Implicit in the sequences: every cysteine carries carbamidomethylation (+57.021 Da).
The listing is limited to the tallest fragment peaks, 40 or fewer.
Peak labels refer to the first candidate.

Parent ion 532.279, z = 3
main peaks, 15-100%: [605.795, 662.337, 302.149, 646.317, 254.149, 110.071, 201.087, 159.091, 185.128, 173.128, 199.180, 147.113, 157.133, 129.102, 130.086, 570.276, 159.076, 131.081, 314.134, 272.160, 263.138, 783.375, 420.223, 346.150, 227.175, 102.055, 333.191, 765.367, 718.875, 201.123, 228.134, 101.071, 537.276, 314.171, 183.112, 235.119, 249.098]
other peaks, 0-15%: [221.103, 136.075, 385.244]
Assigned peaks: 147.113 [y1 +K]; 333.191 [y2 +W]; 420.223 [y3 +S]; 646.317 [y5 +PE]; 783.375 [y6 +H]; 570.276 [y9++ +EVQ]; 605.795 [y10++ +A]; 662.337 [y11++ +L]; 718.875 [y12++ +I]; 159.076 [b2 +AS]; 272.160 [b3 +I]; 385.244 [b4 +L]; 129.102 [y1-H2O]; 130.086 [y1-NH3]; 765.367 [y6-H2O]; 254.149 [b3-H2O]; 131.081 [a2]; 157.133 [internal LA-CO]; 173.128 [internal SI-CO]; 183.112 [internal SI-H2O]; 185.128 [internal LA]; 199.180 [internal IL-CO]; 201.087 [internal AE]; 201.123 [internal SI]; 227.175 [internal IL]; 228.134 [internal VQ]; 235.119 [internal HP]; 314.134 [internal PES]; 314.171 [internal LAE]; 101.071 [Q immonium]; 102.055 [E immonium]; 110.071 [H immonium]; 159.091 [W immonium]
Putative IDs:
1. ASILAEVQHPESWK [very high, 99%]
Elemental formula: C72H111N19O22
Monoisotopic mass: 1593.8151 Da
Intensity explained: 86%
Cleavages seen: 9 of 13
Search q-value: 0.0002
Protein match: Prion-like-, putative (Bma-ketn-1, A0A4E9FQM8)
Location: 2559-2572
Species: Brugia malayi
Neutral mass: 1593.815 Da
Residues whose order the peaks leave open: A1-S2, E6-Q8, P10-E11

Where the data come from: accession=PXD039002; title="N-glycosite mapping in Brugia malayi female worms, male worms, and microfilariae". Organism of origin: Brugia malayi. The sample: material: whole worms; time: adult female; treatment: PNGase F deglycosylation in 18O water; extract: total tryptic peptides (no enrichment). Digestion enzyme: trypsin. Tandem mass spectra were obtained on Q Exactive by means of HCD fragmentation.